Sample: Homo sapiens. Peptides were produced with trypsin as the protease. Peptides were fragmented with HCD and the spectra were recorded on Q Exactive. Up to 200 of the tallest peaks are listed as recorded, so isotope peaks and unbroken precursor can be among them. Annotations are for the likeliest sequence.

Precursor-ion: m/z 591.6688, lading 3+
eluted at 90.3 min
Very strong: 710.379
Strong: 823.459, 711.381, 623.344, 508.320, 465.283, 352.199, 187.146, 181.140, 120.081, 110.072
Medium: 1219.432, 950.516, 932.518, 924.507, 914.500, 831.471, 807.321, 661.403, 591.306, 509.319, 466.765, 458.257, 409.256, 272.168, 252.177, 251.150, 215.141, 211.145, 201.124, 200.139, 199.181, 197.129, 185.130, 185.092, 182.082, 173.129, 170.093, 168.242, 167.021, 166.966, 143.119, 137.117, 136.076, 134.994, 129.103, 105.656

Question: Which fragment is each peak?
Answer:
181.140,y1 +R[Label:13C(6)]
409.256,y3 +LD
508.320,y4 +V
623.344,y5 +D
710.379,y6 +S
823.459,y7 +L
924.507,y8 +T
215.141,b2 +TL
352.199,b3 +H
465.283,b4 +L
661.403,b6 +PV
950.516,b9 +STT
197.129,b2-H2O
831.471,b8-H2O
932.518,b9-H2O
466.765,b9-H2O 2+
187.146,a2
173.129,int(LS-CO)
201.124,int(LS)
211.145,int(LP)
251.150,int(LH)
110.072,immonium H
509.319,y4 iso1
711.381,y6 iso1

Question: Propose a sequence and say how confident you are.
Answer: TLHLPVSTTLSDVLDR[Label:13C(6)], secure

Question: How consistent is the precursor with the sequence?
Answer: Since the calculated m/z is 591.6665, the error works out to +4.0 ppm.

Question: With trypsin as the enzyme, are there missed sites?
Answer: Missed cleavages: none.

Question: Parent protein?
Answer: Dual E2 ubiquitin-conjugating enzyme/E3 ubiquitin-protein ligase BIRC6 (BIRC6, Q9NR09), residues 3857 to 3872.

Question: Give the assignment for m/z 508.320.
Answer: The peak at m/z 508.320 comes from y4, that is, the last 4 residues (VLDR), charge 1+.